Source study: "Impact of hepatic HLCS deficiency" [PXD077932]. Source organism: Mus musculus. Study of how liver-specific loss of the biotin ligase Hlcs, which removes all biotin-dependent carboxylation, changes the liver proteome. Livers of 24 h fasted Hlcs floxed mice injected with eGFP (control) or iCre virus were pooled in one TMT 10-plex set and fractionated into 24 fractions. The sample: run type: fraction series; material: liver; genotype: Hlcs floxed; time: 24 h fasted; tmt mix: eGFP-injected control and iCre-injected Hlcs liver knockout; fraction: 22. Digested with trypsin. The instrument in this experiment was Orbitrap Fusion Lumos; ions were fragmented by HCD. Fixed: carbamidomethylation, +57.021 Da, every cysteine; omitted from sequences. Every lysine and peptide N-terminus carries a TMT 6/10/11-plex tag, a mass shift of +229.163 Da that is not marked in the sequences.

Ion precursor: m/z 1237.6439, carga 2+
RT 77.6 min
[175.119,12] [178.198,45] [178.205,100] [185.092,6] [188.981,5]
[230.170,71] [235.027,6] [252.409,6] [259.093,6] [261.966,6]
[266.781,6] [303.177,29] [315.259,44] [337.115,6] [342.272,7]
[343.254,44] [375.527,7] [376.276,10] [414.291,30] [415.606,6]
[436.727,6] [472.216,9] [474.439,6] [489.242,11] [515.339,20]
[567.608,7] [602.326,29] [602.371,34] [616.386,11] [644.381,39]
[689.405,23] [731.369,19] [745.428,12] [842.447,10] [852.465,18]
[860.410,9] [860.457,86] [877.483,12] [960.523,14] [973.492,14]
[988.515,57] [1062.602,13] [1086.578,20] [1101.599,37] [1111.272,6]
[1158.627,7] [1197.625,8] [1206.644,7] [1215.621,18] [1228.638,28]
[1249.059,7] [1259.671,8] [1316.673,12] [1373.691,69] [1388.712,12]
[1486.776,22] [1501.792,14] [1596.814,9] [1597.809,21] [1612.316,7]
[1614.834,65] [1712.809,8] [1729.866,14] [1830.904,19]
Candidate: IATETDQIGTEIIEELGEQR, near certain
Mods: only the fixed ones
Formula: C102[13C]4H177N26[15N]O40
Calculated mass: 2473.2751 Da
Matched intensity: 71%
Bond coverage: 18 of 19
From protein: Vesicle transport through interaction with t-SNAREs homolog 1B (Vti1b, O88384)
Position in protein: 152-171
Taxon: Mus musculus
Neutral mass: 2473.273 Da
Ion assignments:
b6 860.457
tag ion 230.170
y12 1373.691
y14 1614.834
b7 988.515
b1 343.254
a1 315.259
b4 644.381
b8 1101.599
b2 414.291
y2 303.177
y5 602.326
precursor-H2O^2 1228.638
y13 1486.776
y14-NH3 1597.809
y9 1086.578
b3 515.339
y16 1830.904
y6 731.369
y10 1215.621
a7 960.523
y15 1729.866
y8 973.492
b12 1501.792
y11 1316.673
y1 175.119
b5 745.428
b11 1388.712
y4 489.242
a4 616.386
b6-H2O 842.447
y7 860.410
y14-H2O 1596.814
y4-NH3 472.216
b10 1259.671
b9 1158.627
internal-EE 259.093